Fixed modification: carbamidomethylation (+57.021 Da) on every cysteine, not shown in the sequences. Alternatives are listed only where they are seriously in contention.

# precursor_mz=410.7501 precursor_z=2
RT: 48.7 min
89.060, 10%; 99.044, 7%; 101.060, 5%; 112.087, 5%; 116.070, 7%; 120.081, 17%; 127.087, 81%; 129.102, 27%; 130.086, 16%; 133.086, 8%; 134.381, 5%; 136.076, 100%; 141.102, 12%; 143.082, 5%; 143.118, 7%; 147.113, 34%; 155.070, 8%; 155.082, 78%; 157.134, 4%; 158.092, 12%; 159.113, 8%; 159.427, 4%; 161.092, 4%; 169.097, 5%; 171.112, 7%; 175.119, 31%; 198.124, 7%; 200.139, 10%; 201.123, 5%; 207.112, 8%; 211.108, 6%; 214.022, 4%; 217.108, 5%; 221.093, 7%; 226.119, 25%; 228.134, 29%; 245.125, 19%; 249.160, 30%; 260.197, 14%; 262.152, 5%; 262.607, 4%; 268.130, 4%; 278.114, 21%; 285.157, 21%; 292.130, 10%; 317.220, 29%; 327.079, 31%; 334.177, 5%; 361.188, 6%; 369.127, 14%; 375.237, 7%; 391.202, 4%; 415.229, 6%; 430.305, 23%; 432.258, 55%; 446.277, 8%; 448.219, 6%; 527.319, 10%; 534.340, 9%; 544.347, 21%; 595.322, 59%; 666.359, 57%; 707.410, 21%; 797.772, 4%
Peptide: LYNLGLK (prob. 0.99)
Formula: C39H65N9O10; Theoretical neutral mass: 819.4854 Da; Share of listed intensity explained: 32%; Cleavages seen: 6 of 6; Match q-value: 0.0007; Organism: Homo sapiens
Fragment assignments:
89.060, 10% = ?; 99.044, 7% = ?; 101.060, 5% = ?; 112.087, 5% = ?; 116.070, 7% = ?; 120.081, 17% = ?; 127.087, 81% = ?; 129.102, 27% = y1-H2O; 130.086, 16% = y1-NH3; 133.086, 8% = ?; 134.381, 5% = ?; 136.076, 100% = imm(Y); 141.102, 12% = ?; 143.082, 5% = ?; 143.118, 7% = ?; 147.113, 34% = y1; 155.070, 8% = ?; 155.082, 78% = ?; 157.134, 4% = ?; 158.092, 12% = ?; 159.113, 8% = ?; 159.427, 4% = ?; 161.092, 4% = ?; 169.097, 5% = ?; 171.112, 7% = ?; 175.119, 31% = ?; 198.124, 7% = ?; 200.139, 10% = ?; 201.123, 5% = ?; 207.112, 8% = ?; 211.108, 6% = ?; 214.022, 4% = ?; 217.108, 5% = ?; 221.093, 7% = ?; 226.119, 25% = ?; 228.134, 29% = ?; 245.125, 19% = ?; 249.160, 30% = a2; 260.197, 14% = y2; 262.152, 5% = ?; 262.607, 4% = ?; 268.130, 4% = ?; 278.114, 21% = ?; 285.157, 21% = int. NLG; 292.130, 10% = ?; 317.220, 29% = y3; 327.079, 31% = ?; 334.177, 5% = ?; 361.188, 6% = ?; 369.127, 14% = ?; 375.237, 7% = ?; 391.202, 4% = b3; 415.229, 6% = ?; 430.305, 23% = y4; 432.258, 55% = ?; 446.277, 8% = ?; 448.219, 6% = int. YNLG; 527.319, 10% = y5-NH3; 534.340, 9% = ?; 544.347, 21% = y5; 595.322, 59% = ?; 666.359, 57% = ?; 707.410, 21% = y6; 797.772, 4% = ?

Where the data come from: Species: Homo sapiens. Sample conditions: strain: OSU-CLL; material: cells; treatment: alkyne-tagged analog 19; time: 2 h; extract: click-chemistry biotin azide streptavidin pull-down, tryptic digest. Digestion was done with trypsin. Fragment spectra were generated by HCD and measured on Orbitrap Fusion Lumos.